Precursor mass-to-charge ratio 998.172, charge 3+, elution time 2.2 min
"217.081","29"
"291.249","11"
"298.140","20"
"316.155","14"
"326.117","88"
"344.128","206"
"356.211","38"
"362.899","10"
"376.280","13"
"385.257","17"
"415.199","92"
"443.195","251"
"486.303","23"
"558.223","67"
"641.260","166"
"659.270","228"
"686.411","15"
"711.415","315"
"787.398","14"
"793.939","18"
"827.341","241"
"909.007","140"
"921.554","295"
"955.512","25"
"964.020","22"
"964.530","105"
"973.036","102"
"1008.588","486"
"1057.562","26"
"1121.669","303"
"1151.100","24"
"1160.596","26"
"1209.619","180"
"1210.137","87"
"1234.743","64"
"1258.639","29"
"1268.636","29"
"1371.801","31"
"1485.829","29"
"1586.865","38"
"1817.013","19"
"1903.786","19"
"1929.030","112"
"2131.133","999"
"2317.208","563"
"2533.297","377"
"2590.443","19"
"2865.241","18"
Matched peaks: y3 +PIR (385.257); y4 +T (486.303); y7 +PGA (711.415); y7++ (356.211); y9 +PL (921.554); y10 +S (1008.588); y11 +I (1121.669); y12 +I (1234.743); y13 +H (1371.801); y13++ (686.411); y15 +GG (1485.829); y18 +TET (1817.013); y18++ (909.007); y19++ +Q (973.036); y20 +W (2131.133); y21 +W (2317.208); y22++ +T (1209.619); y23 +D (2533.297); y19-H2O++ (964.020); y19-NH3++ (964.530); y20-NH3++ (1057.562); y23-NH3++ (1258.639); int. DT (217.081)
Proposed peptides: {"C[+57.0215]SIVDTWWQTETGGHIISPLPGATPIR": "99%"}
PTMs: carbamidomethylation on C1; Elemental formula: C134H206N36O40S; Share of listed intensity explained: 70%; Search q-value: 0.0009; Neutral mass: 2991.494 Da; Order not fixed by the main ion series: C1-V4, T10-T12, P19-L20, P21-A23, P25-R27

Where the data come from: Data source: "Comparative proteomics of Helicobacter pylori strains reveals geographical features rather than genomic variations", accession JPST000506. Sample conditions: organism: Helicobacter pylori. Protease used: trypsin.